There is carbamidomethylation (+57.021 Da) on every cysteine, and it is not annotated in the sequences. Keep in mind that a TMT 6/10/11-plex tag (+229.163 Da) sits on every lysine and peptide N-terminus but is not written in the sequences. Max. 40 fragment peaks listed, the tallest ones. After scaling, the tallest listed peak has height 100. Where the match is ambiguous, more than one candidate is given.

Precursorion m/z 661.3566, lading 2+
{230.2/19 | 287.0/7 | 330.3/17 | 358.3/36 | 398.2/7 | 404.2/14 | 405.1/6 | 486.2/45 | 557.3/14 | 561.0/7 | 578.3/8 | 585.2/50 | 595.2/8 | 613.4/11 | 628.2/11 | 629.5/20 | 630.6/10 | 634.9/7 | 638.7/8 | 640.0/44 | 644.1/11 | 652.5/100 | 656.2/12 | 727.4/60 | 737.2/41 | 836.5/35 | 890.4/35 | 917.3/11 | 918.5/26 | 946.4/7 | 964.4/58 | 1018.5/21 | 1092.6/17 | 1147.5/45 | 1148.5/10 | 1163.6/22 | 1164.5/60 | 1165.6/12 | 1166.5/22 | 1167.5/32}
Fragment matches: y2-NH3 287.0 | a1 330.3 | b1 358.3 | b2 486.2 | a3 557.3 | y4-NH3 578.3 | b3 585.2 | y4 595.2 | precursor-H2O^2 652.5 | b4 656.2 | b5 727.4 | y6 737.2 | y7 836.5 | b6 890.4 | y8-H2O 946.4 | y8 964.4 | b7 1018.5 | b8 1147.5 | b8 M+1 1148.5
Interpretation: QQVAAYQER (confidence 0.99)
Molecular formula: C54[13C]4H93N16[15N]O18 | Precursor error: -0.2 ppm | Matched intensity: 62% | Backbone bonds with an ion: 8 of 8 | Taxon: Paratrimastix pyriformis

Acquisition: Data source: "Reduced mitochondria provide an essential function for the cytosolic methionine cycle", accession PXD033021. Sample from Paratrimastix pyriformis. Conditions of this sample: material: cells; tmt channels: differential centrifugation subcellular fractions (LOPIT). Enzyme used for proteolysis: trypsin. Instrument: Orbitrap Fusion, CID. Fragments were measured at unit resolution, so match them within 0.5 m/z.